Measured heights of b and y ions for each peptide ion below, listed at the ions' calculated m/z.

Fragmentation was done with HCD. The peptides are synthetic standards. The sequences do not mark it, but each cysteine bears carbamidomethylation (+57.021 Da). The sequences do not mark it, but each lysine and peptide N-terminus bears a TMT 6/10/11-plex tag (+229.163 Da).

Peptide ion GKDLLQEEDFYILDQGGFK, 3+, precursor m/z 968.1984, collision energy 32
376.2757	17	y1
380.2419	21	b3 2+
383.2265	1	y5 2+
436.7839	5	b4 2+
493.3260	7	b5 2+
497.2820	2	y7 2+
523.3442	8	y2
557.3552	14	b6 2+
580.3656	14	y3
621.8765	18	b7 2+
637.3871	39	y4
644.4496	1	b2
686.3978	16	b8 2+
743.9113	100	b9 2+
759.4765	7	b3
765.4457	28	y5
817.4455	80	b10 2+
872.5605	2	b4
880.4726	41	y6
898.9772	84	b11 2+
955.5192	37	b12 2+
985.6447	3	b5
993.5566	39	y7
1012.0612	8	b13 2+
1069.5747	15	b14 2+
1106.6407	15	y8
1113.7032	3	b6
1133.6040	3	b15 2+
1162.1147	2	b16 2+
1190.6255	2	b17 2+
1242.7458	1	b7
1269.7041	6	y9
1371.7885	1	b8
1416.7725	3	y10
1486.8153	2	b9
1531.7994	1	y11
1633.8838	1	b10

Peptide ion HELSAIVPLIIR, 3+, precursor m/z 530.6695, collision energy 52
175.1190	52	y1
184.1182	8	b1 2+
248.6395	26	b2 2+
288.2030	10	y2
305.1815	12	b3 2+
306.2156	3	y5 2+
348.6975	17	b4 2+
367.2291	89	b1
384.2161	2	b5 2+
401.2871	21	y3
496.2717	100	b2
514.3712	23	y4
609.3558	31	b3
611.4239	56	y5
696.3878	47	b4
710.4923	7	y6
767.4249	17	b5
823.5764	2	y7
880.5090	1	b6

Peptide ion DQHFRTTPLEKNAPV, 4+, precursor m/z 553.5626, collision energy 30
215.1390	61	y2
286.1761	2	y3
345.1971	4	b1
372.5314	1	b7 3+
442.5770	2	b9 3+
485.5912	3	b10 3+
558.2934	5	b7 2+
604.6771	20	b11 3+
642.6915	42	b12 3+
663.3618	5	b9 2+
666.3705	100	b13 3+
727.8831	1	b10 2+

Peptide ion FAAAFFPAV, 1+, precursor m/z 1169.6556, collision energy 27
286.1761	17	y3
377.2386	15	b1
433.2445	7	y4
448.2757	22	b2
519.3129	40	b3
590.3500	76	b4
737.4184	100	b5
884.4868	71	b6
1052.5767	1	b8

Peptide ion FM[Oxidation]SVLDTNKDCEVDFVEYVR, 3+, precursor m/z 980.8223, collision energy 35
175.1190	53	y1
274.1874	9	y2
377.2386	26	b1
437.2507	33	y3
524.2740	5	b2
566.2933	12	y4
611.3060	5	b3
665.3617	7	y5
710.3745	7	b4
755.9207	3	b9 2+
812.4301	100	y6
813.4341	40	b10 2+
823.4586	5	b5
894.4454	10	y12 2+
927.4570	16	y7
938.4855	9	b6
951.4669	10	y13 2+
957.9707	7	b12 2+
1001.9907	53	y14 2+
1026.5255	16	y8
1059.5042	9	y15 2+
1065.0184	14	b14 2+
1116.0463	14	y16 2+
1138.5526	9	b15 2+
1155.5681	9	y9
1165.5804	22	y17 2+
1209.0964	10	y18 2+
1315.5988	50	y10
1383.6740	7	b19 2+
1430.6256	21	y11

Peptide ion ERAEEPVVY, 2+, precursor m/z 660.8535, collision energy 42
182.0812	12	y1
281.1496	5	y2
358.2004	28	b4 2+
359.2128	7	b1
422.7217	33	b5 2+
471.2481	100	b6 2+
515.3139	5	b2
520.7823	10	b7 2+
570.3165	3	b8 2+
586.3510	3	b3
715.3936	13	b4
844.4362	25	b5
941.4890	7	b6
1040.5574	9	b7

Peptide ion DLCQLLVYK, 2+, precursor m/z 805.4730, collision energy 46
345.1971	100	b1
376.2757	32	y1
458.2812	34	b2
539.3391	32	y2
618.3119	47	b3
638.4075	14	y3
746.3704	76	b4
751.4915	9	y4
859.4545	42	b5
864.5756	3	y5
972.5386	14	b6
1071.6069	2	b7

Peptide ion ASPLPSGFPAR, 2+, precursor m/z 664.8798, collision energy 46
175.1190	99	y1
246.1561	5	y2
301.2073	100	b1
343.2088	33	y3
388.2393	96	b2
485.2921	9	b3
490.2773	11	y4
547.2987	15	y5
598.3762	85	b4
634.3307	10	y6
731.3835	43	y7
782.4610	12	b6
839.4824	22	b7
844.4676	6	y8
941.5203	28	y9
986.5508	4	b8
1028.5524	12	y10

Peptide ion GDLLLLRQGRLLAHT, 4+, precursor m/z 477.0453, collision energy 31
120.0655	18	y1
257.1244	3	y2
402.2186	18	b2
451.2839	8	b10 3+
501.9876	8	y13 3+
515.3027	15	b3
526.6733	10	b12 3+
550.3523	100	b13 3+
596.0386	62	b14 3+
628.3867	8	b4

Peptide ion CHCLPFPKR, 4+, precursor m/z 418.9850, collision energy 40
175.1190	62	y1
264.1335	27	b2 2+
315.2184	34	y3 2+
344.1488	18	b3 2+
388.7527	16	y4 2+
390.2009	96	b1
437.2790	100	y5 2+
493.8211	13	y6 2+
500.2736	9	b8 3+
527.2598	88	b2
573.8364	8	y7 2+
629.4296	17	y3
687.2904	11	b3
776.4980	7	y4
873.5508	9	y5

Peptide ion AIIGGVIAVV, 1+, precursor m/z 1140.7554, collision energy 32
301.2073	32	b1
414.2914	67	b2
527.3754	51	b3
584.3969	25	b4
641.4184	56	b5
727.4713	1	y8
740.4868	100	b6
853.5709	77	b7
924.6080	78	b8
1023.6764	38	b9

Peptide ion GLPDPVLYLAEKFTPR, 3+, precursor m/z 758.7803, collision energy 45
175.1190	8	y1
272.1717	11	y2
287.1917	42	b1
373.2194	3	y3
400.2757	47	b2
439.2765	3	y5 2+
497.3285	2	b3
520.2878	3	y4
539.3163	1	y7 2+
595.8584	1	y8 2+
612.3555	100	b4
709.4082	8	b5
733.9321	2	y10 2+
808.4766	17	b6
831.9927	4	y12 2+
877.5457	7	y5
921.5607	7	b7
1006.5883	4	y6
1077.6254	10	y7
1084.6240	2	b8
1190.7095	8	y8
1353.7728	9	y9
1466.8568	5	y10
1662.9780	2	y12